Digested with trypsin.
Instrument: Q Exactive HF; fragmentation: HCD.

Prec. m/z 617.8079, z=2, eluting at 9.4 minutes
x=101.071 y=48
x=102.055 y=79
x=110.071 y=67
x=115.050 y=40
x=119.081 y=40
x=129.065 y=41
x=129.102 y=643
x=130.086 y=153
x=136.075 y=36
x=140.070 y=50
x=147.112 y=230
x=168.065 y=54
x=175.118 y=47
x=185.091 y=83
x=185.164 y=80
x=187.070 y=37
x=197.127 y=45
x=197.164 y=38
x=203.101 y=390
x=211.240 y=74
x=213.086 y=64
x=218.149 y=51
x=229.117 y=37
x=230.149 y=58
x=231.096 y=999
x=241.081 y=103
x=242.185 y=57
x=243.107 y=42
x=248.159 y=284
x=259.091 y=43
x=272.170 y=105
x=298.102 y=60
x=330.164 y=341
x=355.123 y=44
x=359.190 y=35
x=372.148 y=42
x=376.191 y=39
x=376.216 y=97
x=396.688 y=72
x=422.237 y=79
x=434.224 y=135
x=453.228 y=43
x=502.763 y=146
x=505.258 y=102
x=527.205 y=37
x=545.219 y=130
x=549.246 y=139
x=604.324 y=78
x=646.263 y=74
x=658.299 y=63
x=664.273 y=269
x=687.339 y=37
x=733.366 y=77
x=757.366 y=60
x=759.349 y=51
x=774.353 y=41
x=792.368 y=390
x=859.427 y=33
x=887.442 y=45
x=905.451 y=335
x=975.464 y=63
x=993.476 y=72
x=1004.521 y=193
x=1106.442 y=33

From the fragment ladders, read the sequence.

The 2+ precursor at m/z 617.8079 corresponds to a neutral mass of 1233.601 Da.

Beginning at water plus a proton (19.018), read the y ions from the C-terminus:
y1 147.112: +128.094 = K
y2 248.159: +101.047 = T
y 434.224: +186.065 = a gap that fits W, or A + D, or E + G (order open)
y 549.246: +115.022 = D
y 664.273: +115.027 = D
y 792.368: +128.095 = K
y 905.451: +113.083 = L/I
y 1004.521: +99.070 = V
Step from the last y ion to MH+: 230.09 = a gap that fits E + T (order open)

b-ion ladder, read starting at the N-terminus, from a single proton (1.007):
b2 231.096: +230.089 = a gap that fits E + T (order open)
b3 330.164: +99.068 = V

The steps fix <230.089>VLKDD<186.065>TK, where a mass stands for residues that they leave open. I and L are not distinguished.

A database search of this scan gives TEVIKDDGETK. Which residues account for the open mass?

The gap of 230.089 is TE, calculated 230.090.
The gap of 186.065 is GE, calculated 186.064.
Total: 1233.609 Da calculated, 1233.601 Da from the precursor.

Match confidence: 0.99
Assigned peaks: 147.11 is y1, 248.16 is y2, 434.22 is y4, 549.25 is y5, 664.27 is y6, 792.37 is y7, 396.69 is y7 2+, 905.45 is y8, 453.23 is y8 2+, 1004.52 is y9, 502.76 is y9 2+, 231.10 is b2, 330.16 is b3, 129.10 is y1-H2O, 130.09 is y1-NH3, 230.15 is y2-H2O, 359.19 is y3-H2O, 646.26 is y6-H2O, 774.35 is y7-H2O, 887.44 is y8-H2O, 213.09 is b2-H2O, 203.10 is a2, 187.07 is internal GE, 229.12 is internal EV, 242.19 is internal IK, 102.06 is imm(E)